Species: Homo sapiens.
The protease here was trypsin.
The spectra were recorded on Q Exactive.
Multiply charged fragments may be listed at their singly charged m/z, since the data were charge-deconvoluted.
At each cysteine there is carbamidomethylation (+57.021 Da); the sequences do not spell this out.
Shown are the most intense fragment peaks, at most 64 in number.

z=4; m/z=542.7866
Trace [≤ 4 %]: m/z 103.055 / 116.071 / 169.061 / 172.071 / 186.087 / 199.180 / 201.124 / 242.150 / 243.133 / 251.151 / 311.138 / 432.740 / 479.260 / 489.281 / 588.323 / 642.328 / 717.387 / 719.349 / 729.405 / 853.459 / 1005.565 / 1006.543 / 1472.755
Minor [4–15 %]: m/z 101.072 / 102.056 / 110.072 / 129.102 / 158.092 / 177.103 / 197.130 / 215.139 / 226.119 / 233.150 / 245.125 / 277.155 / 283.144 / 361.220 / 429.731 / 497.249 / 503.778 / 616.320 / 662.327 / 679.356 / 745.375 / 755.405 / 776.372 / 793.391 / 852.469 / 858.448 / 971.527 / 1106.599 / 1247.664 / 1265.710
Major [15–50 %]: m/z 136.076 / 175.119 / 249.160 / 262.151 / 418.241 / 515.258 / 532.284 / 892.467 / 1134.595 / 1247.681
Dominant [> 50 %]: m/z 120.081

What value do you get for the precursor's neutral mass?
2167.117 Da, found by subtracting 1.00728 from the m/z and multiplying the difference by 4.

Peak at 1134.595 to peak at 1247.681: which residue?
The interval measures 113.086 and matches leucine or isoleucine (L/I), residue mass 113.084.

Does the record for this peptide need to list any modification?
No reportable modification.

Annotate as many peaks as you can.
imm Q 101.07; imm E 102.06; imm H 110.07; imm F 120.08; imm Y 136.08; y1-NH3 158.09; int. NG 172.07; y1 175.12; int. QG 186.09; int. LE-CO 215.14; int. LQ 242.15; int. LE 243.13; y2-NH3 245.13; a2 249.16; int. HL 251.15; y2 262.15; b2 277.16; y3 361.22; y4 418.24; int. LLDH 479.26; y5-NH3 515.26; y5 532.28; b5 642.33; y6-NH3 662.33; y6 679.36; y7-NH3 719.35; b6 755.41; y8-NH3 776.37; y8 793.39; b7 892.47; a9 1106.60; b9 1134.60; b10 1247.68; b13-NH3 1472.76

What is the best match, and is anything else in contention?
1. YLLDHLHLELQGGFNGVSR (confident)

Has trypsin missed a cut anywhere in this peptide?
No, none.